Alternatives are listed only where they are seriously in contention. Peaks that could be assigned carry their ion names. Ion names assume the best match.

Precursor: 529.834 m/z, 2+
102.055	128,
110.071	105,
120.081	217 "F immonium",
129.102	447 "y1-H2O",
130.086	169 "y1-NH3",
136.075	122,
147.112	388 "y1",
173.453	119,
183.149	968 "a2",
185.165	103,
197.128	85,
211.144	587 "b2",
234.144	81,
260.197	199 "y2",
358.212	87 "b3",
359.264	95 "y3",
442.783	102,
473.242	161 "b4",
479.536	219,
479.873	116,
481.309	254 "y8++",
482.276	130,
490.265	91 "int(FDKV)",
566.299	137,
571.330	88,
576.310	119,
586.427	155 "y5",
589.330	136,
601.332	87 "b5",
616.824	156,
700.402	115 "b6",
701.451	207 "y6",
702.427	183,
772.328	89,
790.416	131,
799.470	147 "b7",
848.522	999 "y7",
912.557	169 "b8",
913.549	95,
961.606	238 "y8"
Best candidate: PLFDKVVLK
Posterior probability: 0.99
Other candidates: n/a
Modifications: none; Elemental formula: C52H87N11O12; Monoisotopic mass: 1057.6536 Da; Share of listed intensity explained: 70%; Bonds covered: 8 of 8; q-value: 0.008; Specificity: one end was not made by the enzyme; Order taken from the database: none

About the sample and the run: Conditions of this sample: material: cell lysate; treatment: vehicle (DMSO); time: 4 h. Proteins were cut into peptides with trypsin. The mass spectrometer used for acquisition was Orbitrap Fusion.